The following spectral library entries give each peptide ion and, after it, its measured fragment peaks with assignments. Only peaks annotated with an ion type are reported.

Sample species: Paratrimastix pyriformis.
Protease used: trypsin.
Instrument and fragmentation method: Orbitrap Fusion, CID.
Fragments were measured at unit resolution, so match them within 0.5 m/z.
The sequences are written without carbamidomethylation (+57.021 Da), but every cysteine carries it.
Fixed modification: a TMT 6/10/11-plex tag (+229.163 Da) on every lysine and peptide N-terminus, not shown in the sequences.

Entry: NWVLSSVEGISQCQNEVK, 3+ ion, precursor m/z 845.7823
376.22 (999) "y1"
1314.86 (779) "b10"
1315.98 (679) "b10+i"
658.09 (445) "b10(2+)"
475.40 (442) "y2"
1006.59 (371) "y6"
601.34 (358) "a3 or b9(2+)"
829.37 (323) "b5"
1221.61 (275) "y8"
742.34 (245) "b4"
1144.69 (238) "b8"
718.29 (233) "y4"
1222.72 (219) "y8+i"
830.50 (213) "b5+i"
1030.92 (204) "b16(2+)"
611.38 (186) "b3-H2O or y8(2+)"
1145.58 (177) "b8+i"
503.86 (176) "y6(2+)"
1015.60 (176) "b7"
1007.59 (169) "y6+i"
1201.70 (157) "b9"
573.02 (150) "b8(2+)"
629.41 (141) "b3"
377.27 (134) "y1+i"
604.34 (132) "y3"
701.88 (128) "b11(2+)"
1016.50 (127) "b7+i"
696.82 (124) "y10(2+)"
719.35 (113) "y4+i"
1080.50 (109) "b17(2+)"
1401.82 (94) "b11"
1134.68 (89) "y7"
1022.21 (88) "b16-H2O(2+)"
761.25 (82) "y11(2+)"
916.45 (79) "b6"
1529.90 (71) "b12"
476.25 (60) "y2+i"
586.37 (59) "y3-H2O"
1402.93 (58) "b11+i"
989.52 (57) "y6-NH3"
530.33 (54) "b2"
997.54 (48) "b7-H2O"
1135.60 (45) "y7+i"
1520.91 (32) "y11"
Certainty: 0.99

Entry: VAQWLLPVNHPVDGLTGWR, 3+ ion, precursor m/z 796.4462
1000.53 (999) "y9"
940.59 (810) "b6"
694.69 (683) "b10(2+)"
941.63 (609) "b6+i"
689.19 (562) "y6"
724.17 (455) "y13(2+)"
827.56 (394) "b5"
850.14 (374) "b13(2+)"
714.34 (279) "b4"
1251.86 (236) "y11"
672.47 (225) "y6-NH3"
828.55 (178) "b5+i"
1137.79 (178) "y10"
1250.87 (169) "b9"
632.50 (147) "y5"
626.34 (122) "y11(2+) or b9(2+)"
569.61 (109) "y10(2+)"
528.32 (107) "b3"
414.36 (107) "b5(2+)"
1447.79 (100) "y13"
1252.79 (82) "y11+i"
804.33 (80) "y7"
781.09 (76) "y14(2+)"
1136.72 (71) "b8"
1138.72 (56) "y10+i"
519.29 (41) "y4"
673.59 (38) "y6-NH3+i"
1107.16 (37) "b18(2+)"
Certainty: 0.99

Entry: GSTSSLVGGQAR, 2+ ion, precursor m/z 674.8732
665.87 (999) "precursor-H2O(2+)"
861.49 (770) "b7"
762.40 (672) "b6"
975.55 (362) "y10"
649.27 (345) "b5"
587.51 (313) "y6"
1174.75 (289) "b11"
1103.63 (245) "b10"
488.20 (240) "y5"
918.59 (208) "b8"
874.44 (204) "y9"
471.20 (170) "y5-NH3"
374.23 (159) "y3 or b2"
787.42 (156) "y8"
562.25 (143) "b4"
1062.64 (140) "y11"
700.37 (134) "y7"
744.43 (129) "b6-H2O"
431.22 (124) "y4"
734.46 (113) "a6"
475.30 (112) "b3"
631.29 (88) "b5-H2O"
287.27 (81) "b1"
570.26 (79) "y6-NH3"
346.31 (71) "a2"
447.37 (58) "a3"
534.29 (45) "a4"
544.27 (44) "b4-H2O"
229.21 (43) "y2-NH3"
489.20 (31) "y5+i"
246.17 (25) "y2"
1085.57 (24) "b10-H2O"
563.09 (23) "b4+i"
Certainty: 0.99

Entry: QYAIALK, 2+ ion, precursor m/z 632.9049
907.62 (999) "y6"
560.36 (754) "y3"
592.33 (679) "b3"
705.34 (591) "b4"
358.23 (584) "b1"
624.21 (547) "precursor-H2O(2+)"
744.50 (537) "y5"
376.23 (495) "y1"
521.29 (490) "b2"
489.39 (489) "y2"
776.45 (484) "b5"
673.46 (468) "y4"
889.55 (341) "b6"
330.27 (205) "a1"
493.32 (122) "a2"
564.37 (88) "a3"
706.41 (72) "b4+i"
561.33 (61) "y3+i"
777.63 (38) "b5+i"
377.15 (31) "y1+i"
593.48 (28) "b3+i"
490.28 (26) "y2+i"
Certainty: 0.99